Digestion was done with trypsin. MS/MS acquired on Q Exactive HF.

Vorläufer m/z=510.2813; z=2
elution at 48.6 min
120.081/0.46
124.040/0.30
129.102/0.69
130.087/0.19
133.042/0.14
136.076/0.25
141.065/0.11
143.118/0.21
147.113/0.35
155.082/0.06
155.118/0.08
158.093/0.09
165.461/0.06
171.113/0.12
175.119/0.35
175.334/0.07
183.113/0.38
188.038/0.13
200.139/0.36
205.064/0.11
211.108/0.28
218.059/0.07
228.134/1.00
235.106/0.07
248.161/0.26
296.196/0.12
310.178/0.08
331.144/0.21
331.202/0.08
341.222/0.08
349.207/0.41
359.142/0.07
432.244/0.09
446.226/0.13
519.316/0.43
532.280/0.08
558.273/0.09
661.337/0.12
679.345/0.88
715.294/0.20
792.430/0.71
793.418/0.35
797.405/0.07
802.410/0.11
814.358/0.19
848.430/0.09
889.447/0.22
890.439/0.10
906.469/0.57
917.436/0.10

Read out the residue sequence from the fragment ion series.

Precursor m/z = 510.2813, charge = 2+, neutral mass = 1018.548 Da.

y ions read from the C-terminal end; the starting point is water plus a proton (19.018):
y1 147.113: +128.095 = K
y2 248.161: +101.048 = T
y3 349.207: +101.046 = T
y5 519.316: +170.109 = a gap that may be A + V, or G + L/I (this step gives no order)
y6 679.345: +160.029 = C(+57.02)
y7 792.430: +113.085 = L/I
y8 906.469: +114.039 = N
Spacing between the final y ion and MH+: 113.09 = L/I

Reading from the N-terminal end, the b series starts at a proton (1.007):
b2 228.134: +227.127 = a gap that may be A + R, or L/I + N, or Q + V (this step gives no order)
b3 341.222: +113.088 = L/I
b5 558.273: +217.051 = a gap that may be C(+57.02) + G (this step gives no order)

The complement of y 519.316 lies 57.03 from b 558.273: G
The complement of y 349.207 lies 113.08 from b 558.273: L/I

Peptide matched to the spectrum: INIC(+57.02)GLTTK, computed mass 1018.548 Da. The mass differences alone cannot distinguish L from I.

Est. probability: 99%
Explained peaks: y1 at 147.113, y2 at 248.161, y3 at 349.207, y5 at 519.316, y6 at 679.345, y7 at 792.430, y8 at 906.469, b2 at 228.134, b3 at 341.222, b5 at 558.273, y1-18 at 129.102, y1-17 at 130.087, y3-18 at 331.202, y6-18 at 661.337, y8-17 at 889.447, b2-17 at 211.108, a2 at 200.139, int(GL-28) at 143.118, int(GL) at 171.113, int(C(+57.02)G) at 218.059, int(IC(+57.02)G) at 331.144, immonium C(cam) at 133.042